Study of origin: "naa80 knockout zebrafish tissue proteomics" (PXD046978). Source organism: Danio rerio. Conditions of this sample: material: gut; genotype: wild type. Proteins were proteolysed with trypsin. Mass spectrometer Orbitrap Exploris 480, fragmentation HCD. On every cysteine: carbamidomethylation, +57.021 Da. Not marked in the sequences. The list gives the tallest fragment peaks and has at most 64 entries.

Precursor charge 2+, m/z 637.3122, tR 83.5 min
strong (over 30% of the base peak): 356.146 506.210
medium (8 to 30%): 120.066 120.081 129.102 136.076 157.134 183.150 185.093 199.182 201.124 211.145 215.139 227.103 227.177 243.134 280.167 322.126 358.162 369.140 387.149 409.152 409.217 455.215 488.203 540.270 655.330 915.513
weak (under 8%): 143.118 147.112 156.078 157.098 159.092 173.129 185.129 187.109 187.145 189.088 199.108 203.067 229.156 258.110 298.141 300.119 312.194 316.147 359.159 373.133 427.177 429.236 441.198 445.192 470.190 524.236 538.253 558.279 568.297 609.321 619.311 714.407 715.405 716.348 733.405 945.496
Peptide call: IEDVTPIPSDST - 99%
Modified residues: none; Chemical formula: C54H88N12O23; Monoisotopic mass: 1272.6085 Da; Mass error: +1.0 ppm; Matched intensity: 38%; Source protein: Small ribosomal subunit protein uS11 (rps14, Q6PBW3); Location: 129-140; Precursor neutral mass: 1272.610 Da; Peptide ends: one end was not made by the enzyme; Stretches of unproven order: I1-E2, V4-T5, P8-S9, D10-S11
Peak identities: y5 (506.21) | b3 (358.16) | a2 (215.14) | y5-H2O (488.20) | internal-PSDS (387.15) | b2 (243.13) | b6 (655.33) | y3 (322.13) | y1 (120.07) | b5-H2O (540.27) | b5 (558.28) | internal-PSD (300.12) | internal-EDVT (445.19) | y2-H2O (189.09) | y7 (716.35) | internal-TPI (312.19)